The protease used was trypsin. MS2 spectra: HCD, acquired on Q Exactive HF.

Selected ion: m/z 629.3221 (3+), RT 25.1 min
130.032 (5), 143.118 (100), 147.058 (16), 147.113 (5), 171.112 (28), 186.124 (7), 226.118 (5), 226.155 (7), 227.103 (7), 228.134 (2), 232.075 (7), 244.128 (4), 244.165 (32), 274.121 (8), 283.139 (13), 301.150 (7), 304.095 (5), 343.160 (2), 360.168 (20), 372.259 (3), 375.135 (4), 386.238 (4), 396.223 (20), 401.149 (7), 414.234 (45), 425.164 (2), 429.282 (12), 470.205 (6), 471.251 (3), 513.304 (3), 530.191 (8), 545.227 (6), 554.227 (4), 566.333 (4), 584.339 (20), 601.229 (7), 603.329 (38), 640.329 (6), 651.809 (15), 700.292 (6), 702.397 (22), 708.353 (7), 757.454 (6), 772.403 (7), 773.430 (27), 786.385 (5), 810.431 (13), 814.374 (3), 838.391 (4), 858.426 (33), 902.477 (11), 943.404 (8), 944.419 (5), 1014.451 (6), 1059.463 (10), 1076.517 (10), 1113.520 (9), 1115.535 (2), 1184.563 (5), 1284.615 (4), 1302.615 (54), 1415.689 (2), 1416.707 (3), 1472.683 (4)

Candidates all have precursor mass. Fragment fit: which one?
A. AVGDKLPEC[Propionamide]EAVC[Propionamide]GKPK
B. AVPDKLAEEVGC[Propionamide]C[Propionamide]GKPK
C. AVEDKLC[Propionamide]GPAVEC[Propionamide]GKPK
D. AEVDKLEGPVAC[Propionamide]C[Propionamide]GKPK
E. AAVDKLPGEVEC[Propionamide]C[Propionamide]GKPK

Candidate A, AVGDKLPEC[Propionamide]EAVC[Propionamide]GKPK. b and y ions matched in the spectrum: 23 for A, 7 for B, 8 for C, 5 for D and 5 for E.

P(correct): 0.99
Annotated peaks: 143.118: a2, 147.113: y1, 171.112: b2, 186.124: internal GK, 226.155: y2-H2O, 227.103: internal PE, 228.134: b3, 232.075: internal C[Propionamide]G, 244.128: internal DK, 244.165: y2, 274.121: internal VC[Propionamide], 301.150: internal GDK, 304.095: internal EC[Propionamide], 343.160: b4, 360.168: internal C[Propionamide]GK, 372.259: y3, 375.135: internal C[Propionamide]EA, 401.149: internal PEC[Propionamide], 414.234: internal GDKL, 429.282: y4, 471.251: b5, 530.191: internal PEC[Propionamide]E, 566.333: b6-H2O, 584.339: b6, 601.229: internal PEC[Propionamide]EA, 603.329: y5, 651.809: y11 2+, 700.292: internal PEC[Propionamide]EAV, 702.397: y6, 708.353: y12 2+, 772.403: y13 2+, 773.430: y7, 810.431: b8, 858.426: y15 2+, 902.477: y8, 1076.517: y9, 1113.520: b10, 1184.563: b11, 1284.615: y11-H2O, 1302.615: y11, 1415.689: y12